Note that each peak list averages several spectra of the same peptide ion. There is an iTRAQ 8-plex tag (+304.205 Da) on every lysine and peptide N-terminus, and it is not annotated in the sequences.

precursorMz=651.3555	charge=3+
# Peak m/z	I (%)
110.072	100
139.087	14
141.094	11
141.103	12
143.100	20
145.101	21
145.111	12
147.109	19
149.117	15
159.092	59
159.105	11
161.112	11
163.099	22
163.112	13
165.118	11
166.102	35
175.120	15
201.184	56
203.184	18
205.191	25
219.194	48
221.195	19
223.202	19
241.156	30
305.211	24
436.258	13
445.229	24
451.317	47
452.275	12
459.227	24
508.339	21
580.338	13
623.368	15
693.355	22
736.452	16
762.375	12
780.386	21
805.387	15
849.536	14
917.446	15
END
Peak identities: [(451.317, "y1"), (508.339, "y2"), (623.368, "y3"), (736.452, "y4"), (849.536, "y5"), (436.258, "b1"), (693.355, "b3"), (780.386, "b4"), (917.446, "b5"), (459.227, "b5(2+)"), (762.375, "b4-18"), (110.072, "Imm-H"), (159.092, "Imm-W"), (305.211, "whole tag")]
Suggested sequence: MEQSHWLLDGK 99%
Calculated mass: 1951.0447 Da
Intensity explained: 44%
Bonds covered: 9 of 10
Protein match: Thiol:disulfide interchange protein DsbG (dsbG, P77202)

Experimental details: Origin (species): Escherichia coli. Ion dissociation was performed by HCD.